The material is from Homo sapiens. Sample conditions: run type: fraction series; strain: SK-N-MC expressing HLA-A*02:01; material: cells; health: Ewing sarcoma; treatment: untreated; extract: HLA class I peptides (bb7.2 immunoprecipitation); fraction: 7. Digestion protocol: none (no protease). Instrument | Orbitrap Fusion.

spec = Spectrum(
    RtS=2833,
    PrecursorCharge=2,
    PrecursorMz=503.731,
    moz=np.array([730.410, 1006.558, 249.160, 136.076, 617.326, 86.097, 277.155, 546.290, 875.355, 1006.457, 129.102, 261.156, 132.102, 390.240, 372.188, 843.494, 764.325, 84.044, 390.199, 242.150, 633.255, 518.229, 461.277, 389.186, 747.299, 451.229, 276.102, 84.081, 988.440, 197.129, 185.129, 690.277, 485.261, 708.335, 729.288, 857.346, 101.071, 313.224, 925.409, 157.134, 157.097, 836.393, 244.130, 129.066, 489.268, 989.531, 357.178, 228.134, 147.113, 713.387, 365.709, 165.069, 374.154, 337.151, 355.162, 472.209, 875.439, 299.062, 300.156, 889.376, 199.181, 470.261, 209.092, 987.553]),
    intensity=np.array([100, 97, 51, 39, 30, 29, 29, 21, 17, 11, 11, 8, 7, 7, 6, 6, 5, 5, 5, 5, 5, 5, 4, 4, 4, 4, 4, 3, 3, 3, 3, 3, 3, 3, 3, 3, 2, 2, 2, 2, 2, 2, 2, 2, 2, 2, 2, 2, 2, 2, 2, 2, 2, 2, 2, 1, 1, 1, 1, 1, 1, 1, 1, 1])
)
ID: M(+15.99)QLEDGGQL
Posterior probability: 0.90
Other contenders: -
Modifications: oxidation on M1
Formula: C40H67N11O17S
Monoisotopic mass: 1005.4437 Da
Matched intensity: 19%
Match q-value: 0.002
Source protein: Ribosome biogenesis protein SLX9 homolog (SLX9, Q9NSI2)
Protein positions: 222-230
Observed mass: 1005.447 Da
Order not fixed by the main ion series: M1-Q2
Peaks accounted for:
| m/z | ion |
|---|---|
| 84.044 | E-18 immonium |
| 86.097 | L/I immonium |
| 101.071 | Q immonium |
| 132.102 | y1 |
| 242.150 | y2-18 |
| 276.102 | b2 |
| 300.156 | y3-17 |
| 357.178 | y4-17 |
| 389.186 | b3 |
| 472.209 | y5-17 |
| 518.229 | b4 |
| 633.255 | b5 |
| 690.277 | b6 |
| 729.288 | b7-18 |
| 747.299 | b7 |
| 857.346 | b8-18 |
| 875.355 | b8 |
| 1006.457 | parent |